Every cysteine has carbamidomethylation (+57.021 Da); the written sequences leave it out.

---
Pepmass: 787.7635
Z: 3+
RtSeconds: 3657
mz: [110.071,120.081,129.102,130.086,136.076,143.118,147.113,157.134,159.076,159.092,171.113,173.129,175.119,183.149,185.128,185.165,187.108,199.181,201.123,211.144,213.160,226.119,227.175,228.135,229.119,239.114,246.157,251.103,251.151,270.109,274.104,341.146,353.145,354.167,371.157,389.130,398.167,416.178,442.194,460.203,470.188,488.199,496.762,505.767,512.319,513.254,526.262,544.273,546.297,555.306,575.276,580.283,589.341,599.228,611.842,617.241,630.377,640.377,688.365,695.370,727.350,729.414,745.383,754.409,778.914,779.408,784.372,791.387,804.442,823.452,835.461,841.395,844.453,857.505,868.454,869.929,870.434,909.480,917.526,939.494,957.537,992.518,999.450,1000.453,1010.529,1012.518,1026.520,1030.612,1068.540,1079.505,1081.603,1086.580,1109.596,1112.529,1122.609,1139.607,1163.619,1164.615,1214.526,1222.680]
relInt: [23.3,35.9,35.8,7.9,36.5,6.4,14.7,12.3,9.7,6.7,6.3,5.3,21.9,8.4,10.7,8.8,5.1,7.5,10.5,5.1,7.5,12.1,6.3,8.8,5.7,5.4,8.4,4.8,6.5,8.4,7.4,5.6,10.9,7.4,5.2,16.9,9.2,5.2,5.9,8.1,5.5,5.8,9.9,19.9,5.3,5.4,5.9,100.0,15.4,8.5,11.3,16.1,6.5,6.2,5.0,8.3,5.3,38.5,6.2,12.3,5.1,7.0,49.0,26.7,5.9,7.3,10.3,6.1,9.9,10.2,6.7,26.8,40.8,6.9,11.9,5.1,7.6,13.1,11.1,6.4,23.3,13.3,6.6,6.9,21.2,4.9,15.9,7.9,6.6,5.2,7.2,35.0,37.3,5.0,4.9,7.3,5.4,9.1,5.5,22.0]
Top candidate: RIEIQPGDTVIISANPIPGNEK
Reliability: firm
Other possibilities: none
Elemental formula: C103H173N29O34
Theoretical neutral mass: 2360.2700 Da
Explained intensity: 42%
Bonds covered: 12 of 21
Observed mass: 2360.269 Da
Matched peaks:
147.113: y1
544.273: y5
754.409: y7
868.454: y8
939.494: y9
1026.520: y10
1139.607: y11
512.319: b4
640.377: b5
909.480: b8
1010.529: b9
505.767: b9^2
1109.596: b10
555.306: b10^2
1222.680: b11
611.842: b11^2
804.442: b15^2
129.102: y1-18
130.086: y1-17
526.262: y5-18
992.518: b9-18
496.762: b9-18^2
546.297: b10-18^2
844.453: b16-17^2
1081.603: a10
270.109: int. PGD
274.104: int. GDT
371.157: int. PGDT
398.167: int. QPGD

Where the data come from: Digestion was done with trypsin. Fragmentation was carried out by HCD, with Orbitrap Exploris 480 as the instrument.